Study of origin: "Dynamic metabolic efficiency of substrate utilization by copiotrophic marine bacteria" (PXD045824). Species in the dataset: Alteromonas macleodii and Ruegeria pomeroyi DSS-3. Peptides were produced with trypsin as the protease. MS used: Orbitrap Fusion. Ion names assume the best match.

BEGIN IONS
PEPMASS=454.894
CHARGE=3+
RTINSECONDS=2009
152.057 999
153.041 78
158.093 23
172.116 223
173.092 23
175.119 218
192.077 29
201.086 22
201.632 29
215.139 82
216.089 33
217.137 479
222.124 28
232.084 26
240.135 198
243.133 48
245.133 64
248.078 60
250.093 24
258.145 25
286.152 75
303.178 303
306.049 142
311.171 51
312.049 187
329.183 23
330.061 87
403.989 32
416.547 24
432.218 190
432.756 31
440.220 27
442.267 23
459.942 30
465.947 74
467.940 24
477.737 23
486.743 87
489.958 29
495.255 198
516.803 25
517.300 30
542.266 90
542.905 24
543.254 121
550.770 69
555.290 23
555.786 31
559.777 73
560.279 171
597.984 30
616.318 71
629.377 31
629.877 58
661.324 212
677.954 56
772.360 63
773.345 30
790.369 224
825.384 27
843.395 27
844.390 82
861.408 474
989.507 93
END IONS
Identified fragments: 175.119 (y1), 303.178 (y2), 432.218 (y3), 560.279 (y4), 661.324 (y5), 790.369 (y6), 861.408 (y7), 989.507 (y8), 495.255 (y8²⁺), 559.777 (y9²⁺), 616.318 (y10²⁺), 245.133 (b2), 158.093 (y1-NH3), 286.152 (y2-NH3), 542.266 (y4-H2O), 543.254 (y4-NH3), 772.360 (y6-H2O), 773.345 (y6-NH3), 843.395 (y7-H2O), 486.743 (y8-NH3²⁺), 550.770 (y9-H2O²⁺), 217.137 (a2), 173.092 (int AE-CO), 201.086 (int AE), 215.139 (int LE-CO), 240.135 (int EK-H2O), 243.133 (int LE), 258.145 (int EK), 311.171 (int EKA-H2O), 329.183 (int EKA), 442.267 (int LEKA)
Best match: MLEKAETQEQR
Estimated confidence: high, 99%
Modified residues: none
Molecular formula: C55H95N17O21S
Intensity explained: 59%
Cleavages seen: 10 of 10
Organism: Ruegeria pomeroyi
Precursor neutral mass: 1361.660 Da
Residues whose order the peaks leave open: none